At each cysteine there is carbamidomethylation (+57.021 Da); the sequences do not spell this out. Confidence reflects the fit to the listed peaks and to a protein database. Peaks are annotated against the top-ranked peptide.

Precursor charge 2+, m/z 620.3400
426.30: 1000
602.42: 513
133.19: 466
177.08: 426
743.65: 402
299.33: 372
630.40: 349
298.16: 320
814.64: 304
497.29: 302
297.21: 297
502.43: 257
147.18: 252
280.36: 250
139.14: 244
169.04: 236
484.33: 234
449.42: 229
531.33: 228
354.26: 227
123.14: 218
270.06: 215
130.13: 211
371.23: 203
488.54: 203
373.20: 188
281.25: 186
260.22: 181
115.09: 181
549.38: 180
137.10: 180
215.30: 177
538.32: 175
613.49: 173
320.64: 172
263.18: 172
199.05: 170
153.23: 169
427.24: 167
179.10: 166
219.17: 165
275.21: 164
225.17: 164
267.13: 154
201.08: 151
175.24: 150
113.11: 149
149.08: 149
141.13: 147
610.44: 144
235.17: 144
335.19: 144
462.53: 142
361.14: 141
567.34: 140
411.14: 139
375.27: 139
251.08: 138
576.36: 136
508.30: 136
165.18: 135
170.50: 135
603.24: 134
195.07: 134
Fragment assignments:
147.18 → y1+
260.22 → y2+
502.43 → y4+
630.40 → y5+
743.65 → y6+
814.64 → y7+
298.16 → b2+
426.30 → b3+
497.29 → b4+
610.44 → b5+
130.13 → y1-NH3+
613.49 → y5-NH3+
427.24 → b3+ 13C
Best match: [Gln->pyro-Glu]-QWQAIQELLK
Match confidence: 99%
Close rivals: none in contention
Mods: cyclisation to pyroglutamate on the N-terminus
Molecular formula: C58H90N14O16
Error: -0.4 ppm
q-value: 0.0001
Protein: Nitroreductase domain-containing protein (DR_1271, Q9RUW0)
Protein's organism: Deinococcus radiodurans
Measured neutral mass: 1238.665 Da
Order not fixed by the main ion series: Q1-W2, E7-L8

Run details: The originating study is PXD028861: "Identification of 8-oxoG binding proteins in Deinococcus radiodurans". Sample organism: Deinococcus radiodurans R1 = ATCC 13939 = DSM 20539. Peptides were produced with trypsin as the protease. Fragmentation type: HCD. Fragment m/z values are accurate only to about 0.5.